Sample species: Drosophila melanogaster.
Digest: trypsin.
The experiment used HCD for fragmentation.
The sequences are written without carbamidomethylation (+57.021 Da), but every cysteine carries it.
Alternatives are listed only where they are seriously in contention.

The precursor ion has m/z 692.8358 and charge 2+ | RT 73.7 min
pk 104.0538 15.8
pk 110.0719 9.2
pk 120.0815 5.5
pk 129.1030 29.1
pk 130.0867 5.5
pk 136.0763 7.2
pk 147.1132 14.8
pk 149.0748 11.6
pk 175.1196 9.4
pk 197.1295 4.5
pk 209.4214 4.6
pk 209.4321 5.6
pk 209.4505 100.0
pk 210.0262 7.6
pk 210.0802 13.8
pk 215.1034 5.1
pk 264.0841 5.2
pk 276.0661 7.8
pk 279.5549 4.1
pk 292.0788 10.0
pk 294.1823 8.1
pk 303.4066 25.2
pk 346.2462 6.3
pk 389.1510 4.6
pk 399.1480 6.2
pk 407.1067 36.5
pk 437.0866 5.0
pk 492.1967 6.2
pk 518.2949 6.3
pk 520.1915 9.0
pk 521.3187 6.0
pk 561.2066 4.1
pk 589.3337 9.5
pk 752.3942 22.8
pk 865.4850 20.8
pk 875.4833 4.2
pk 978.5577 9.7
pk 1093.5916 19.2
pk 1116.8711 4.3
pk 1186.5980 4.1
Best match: MCDIIYAGDKAK (very high)
Modified residues: only the fixed ones; Formula: C59H97N15O19S2; Calculated monoisotopic mass: 1383.6527 Da; Error: +3.2 ppm; Share of listed intensity explained: 50%; Taxon: Drosophila melanogaster; Observed mass: 1383.657 Da
Fragment annotation: imm(M) at 104.0538, y1-H2O at 129.1030, y1-NH3 at 130.0867, imm(Y) at 136.0763, y1 at 147.1132, a2 at 264.0841, int CD at 276.0661, b2 at 292.0788, y3 at 346.2462, int CDI at 389.1510, b3 at 407.1067, a4 at 492.1967, y5 at 518.2949, b4 at 520.1915, y6 at 589.3337, y7 at 752.3942, y8 at 865.4850, y9 at 978.5577, y10 at 1093.5916